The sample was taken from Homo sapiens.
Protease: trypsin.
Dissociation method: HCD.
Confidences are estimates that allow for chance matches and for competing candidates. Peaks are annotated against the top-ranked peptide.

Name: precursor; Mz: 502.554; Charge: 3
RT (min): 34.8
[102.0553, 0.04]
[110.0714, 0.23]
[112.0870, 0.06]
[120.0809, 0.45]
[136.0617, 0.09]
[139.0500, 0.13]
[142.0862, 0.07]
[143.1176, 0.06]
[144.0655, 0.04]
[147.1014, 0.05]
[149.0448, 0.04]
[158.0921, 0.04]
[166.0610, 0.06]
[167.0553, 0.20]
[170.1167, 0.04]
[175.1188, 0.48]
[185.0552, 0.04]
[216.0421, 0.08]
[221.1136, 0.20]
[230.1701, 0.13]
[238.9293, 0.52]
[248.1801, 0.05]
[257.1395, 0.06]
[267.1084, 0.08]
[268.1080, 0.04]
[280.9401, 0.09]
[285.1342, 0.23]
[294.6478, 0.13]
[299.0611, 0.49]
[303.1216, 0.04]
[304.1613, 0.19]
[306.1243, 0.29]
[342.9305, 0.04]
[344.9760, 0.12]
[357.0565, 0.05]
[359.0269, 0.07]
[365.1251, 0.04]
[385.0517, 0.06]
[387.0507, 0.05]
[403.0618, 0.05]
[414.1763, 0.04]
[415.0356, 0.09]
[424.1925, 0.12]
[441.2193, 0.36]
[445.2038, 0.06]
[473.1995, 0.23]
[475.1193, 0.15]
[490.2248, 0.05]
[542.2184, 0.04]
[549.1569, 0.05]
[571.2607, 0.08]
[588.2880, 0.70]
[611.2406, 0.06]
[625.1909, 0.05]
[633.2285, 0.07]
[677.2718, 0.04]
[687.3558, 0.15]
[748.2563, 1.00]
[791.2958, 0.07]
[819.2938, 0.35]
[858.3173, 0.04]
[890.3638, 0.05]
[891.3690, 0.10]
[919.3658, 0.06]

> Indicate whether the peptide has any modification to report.
Yes, modified as follows: a TMT 6/10/11-plex tag on the N-terminus, phosphorylation on Y1 and carbamidomethylation on C2.

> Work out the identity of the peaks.
175.1188 y1; 304.1613 y2; 441.2193 y3; 221.1136 y3++; 588.2880 y4; 294.6478 y4++; 687.3558 y5; 473.1995 b1; 633.2285 b2; 748.2563 b3; 819.2938 b4; 158.0921 y1-NH3; 424.1925 y3-NH3; 571.2607 y4-NH3; 445.2038 a1; 791.2958 a4; 257.1395 int. FH-CO; 267.1084 int. HE; 285.1342 int. FH; 414.1763 int. FHE; 102.0553 immonium E; 110.0714 immonium H; 112.0870 immonium R-NH3; 120.0809 immonium F; 216.0421 immonium Y(ph); 230.1701 tag ion

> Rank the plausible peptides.
(tmt)-Y(ph)C(cam)DAVFHER
Match confidence: 99%